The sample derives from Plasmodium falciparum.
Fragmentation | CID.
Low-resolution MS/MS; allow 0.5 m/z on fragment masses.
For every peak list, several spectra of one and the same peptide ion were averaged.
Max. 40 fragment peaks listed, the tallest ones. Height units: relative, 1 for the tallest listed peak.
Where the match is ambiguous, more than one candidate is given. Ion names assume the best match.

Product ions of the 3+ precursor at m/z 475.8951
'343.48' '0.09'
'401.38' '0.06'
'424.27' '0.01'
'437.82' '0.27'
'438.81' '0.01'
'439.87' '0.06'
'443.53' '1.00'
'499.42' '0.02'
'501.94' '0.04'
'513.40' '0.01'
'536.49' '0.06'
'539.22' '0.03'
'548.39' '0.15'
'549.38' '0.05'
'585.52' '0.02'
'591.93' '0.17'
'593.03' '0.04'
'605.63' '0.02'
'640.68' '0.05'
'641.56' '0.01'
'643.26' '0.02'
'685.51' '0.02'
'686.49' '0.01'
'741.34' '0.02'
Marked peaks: [(343.48, "y5++"), (401.38, "y3+"), (424.27, "b3+"), (439.87, "b7++"), (443.53, "prec-H3PO4+++"), (501.94, "y8++"), (536.49, "y9-H3PO4++"), (539.22, "b4+"), (548.39, "y4+"), (549.38, "y4+ isotope"), (585.52, "y9++"), (643.26, "b6-H3PO4+"), (685.51, "y5+"), (686.49, "y5+ isotope"), (741.34, "b6+")]
Leading candidate: KQS(ph)DAMHFLLR
Probability correct: 0.99
Also possible: n/a
Modifications: phosphorylation on S3
Elemental formula: C59H97N18O19PS
Calculated mass: 1424.6636 Da
Share of listed intensity explained: 74%
Bond coverage: 6 of 10